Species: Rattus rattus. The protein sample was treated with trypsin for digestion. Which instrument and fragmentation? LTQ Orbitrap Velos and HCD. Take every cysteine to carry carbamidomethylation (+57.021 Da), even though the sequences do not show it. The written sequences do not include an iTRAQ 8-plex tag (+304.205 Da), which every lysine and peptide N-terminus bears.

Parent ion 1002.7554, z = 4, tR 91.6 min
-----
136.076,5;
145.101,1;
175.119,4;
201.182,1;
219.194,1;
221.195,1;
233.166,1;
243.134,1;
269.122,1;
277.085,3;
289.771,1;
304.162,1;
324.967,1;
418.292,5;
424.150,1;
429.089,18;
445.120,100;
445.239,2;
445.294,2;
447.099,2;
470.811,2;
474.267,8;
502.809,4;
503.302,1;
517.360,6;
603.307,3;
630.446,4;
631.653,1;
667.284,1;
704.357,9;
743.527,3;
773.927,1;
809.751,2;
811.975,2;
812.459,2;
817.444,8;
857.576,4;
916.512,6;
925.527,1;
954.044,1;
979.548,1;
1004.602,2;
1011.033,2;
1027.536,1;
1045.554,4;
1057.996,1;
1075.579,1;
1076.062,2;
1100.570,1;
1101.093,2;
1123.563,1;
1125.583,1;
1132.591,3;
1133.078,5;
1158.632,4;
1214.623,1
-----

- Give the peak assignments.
  175.119 = y1; 304.162 = y2; 474.267 = y4; 603.307 = y5; 704.357 = y6; 817.444 = y7; 916.512 = y8; 1045.554 = y9; 1158.632 = y10; 418.292 = b1; 517.360 = b2; 630.446 = b3; 743.527 = b4; 857.576 = b5; 1004.602 = b6; 811.975 = b12^2; 1011.033 = b16^2; 1075.579 = b17^2; 1132.591 = b18^2; 1027.536 = y9-H2O; 1123.563 = b18-H2O^2; 424.150 = int. M[Oxidation]EF; 136.076 = imm Y; 1133.078 = b18^2 M+1

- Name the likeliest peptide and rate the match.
  1. LVLLNM[Oxidation]PGPPRNPEGDENYM[Oxidation]EFLEVLTEGLER - 99%